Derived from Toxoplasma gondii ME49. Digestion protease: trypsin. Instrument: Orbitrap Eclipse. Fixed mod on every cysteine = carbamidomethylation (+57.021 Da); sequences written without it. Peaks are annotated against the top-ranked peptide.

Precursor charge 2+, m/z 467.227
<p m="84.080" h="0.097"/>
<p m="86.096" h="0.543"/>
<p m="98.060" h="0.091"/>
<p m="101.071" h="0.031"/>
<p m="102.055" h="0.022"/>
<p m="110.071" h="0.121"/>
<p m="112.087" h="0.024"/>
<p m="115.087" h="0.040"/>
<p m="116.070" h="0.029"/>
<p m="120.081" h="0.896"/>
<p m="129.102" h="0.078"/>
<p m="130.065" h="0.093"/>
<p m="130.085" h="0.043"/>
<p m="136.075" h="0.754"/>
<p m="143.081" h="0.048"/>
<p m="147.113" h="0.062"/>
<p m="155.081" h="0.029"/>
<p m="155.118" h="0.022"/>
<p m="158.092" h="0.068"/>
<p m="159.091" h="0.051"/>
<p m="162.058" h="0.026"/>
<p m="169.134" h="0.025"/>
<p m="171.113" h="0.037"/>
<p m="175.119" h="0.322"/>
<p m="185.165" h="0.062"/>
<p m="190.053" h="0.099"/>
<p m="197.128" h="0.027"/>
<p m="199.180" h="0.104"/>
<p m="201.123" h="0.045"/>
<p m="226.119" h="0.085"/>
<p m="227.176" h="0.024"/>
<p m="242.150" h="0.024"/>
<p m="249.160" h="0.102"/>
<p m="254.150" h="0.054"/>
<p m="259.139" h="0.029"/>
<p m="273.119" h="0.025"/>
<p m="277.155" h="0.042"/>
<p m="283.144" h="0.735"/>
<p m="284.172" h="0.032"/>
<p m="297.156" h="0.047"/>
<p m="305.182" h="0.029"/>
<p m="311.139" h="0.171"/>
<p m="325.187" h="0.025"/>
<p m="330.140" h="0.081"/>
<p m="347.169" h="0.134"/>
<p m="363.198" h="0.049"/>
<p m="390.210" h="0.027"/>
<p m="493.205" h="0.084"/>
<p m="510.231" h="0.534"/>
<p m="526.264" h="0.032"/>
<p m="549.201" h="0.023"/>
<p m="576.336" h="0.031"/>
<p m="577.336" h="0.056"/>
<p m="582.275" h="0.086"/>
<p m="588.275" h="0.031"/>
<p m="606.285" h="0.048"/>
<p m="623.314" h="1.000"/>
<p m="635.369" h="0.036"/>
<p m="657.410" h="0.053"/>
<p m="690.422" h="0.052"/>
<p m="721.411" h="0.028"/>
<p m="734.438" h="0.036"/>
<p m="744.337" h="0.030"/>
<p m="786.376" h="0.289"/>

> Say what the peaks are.
175.119: y1 +R
347.169: y3 +GD
510.231: y4 +Y
623.314: y5 +L
786.376: y6 +Y
311.139: b2 +FY
158.092: y1-NH3
273.119: y2-NH3
330.140: y3-NH3
493.205: y4-NH3
606.285: y5-NH3
283.144: a2
249.160: internal YL-CO
277.155: internal YL
86.096: imm. L/I
112.087: imm. R-NH3
120.081: imm. F
136.075: imm. Y

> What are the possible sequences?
{"FYLYGDR": "very strong"}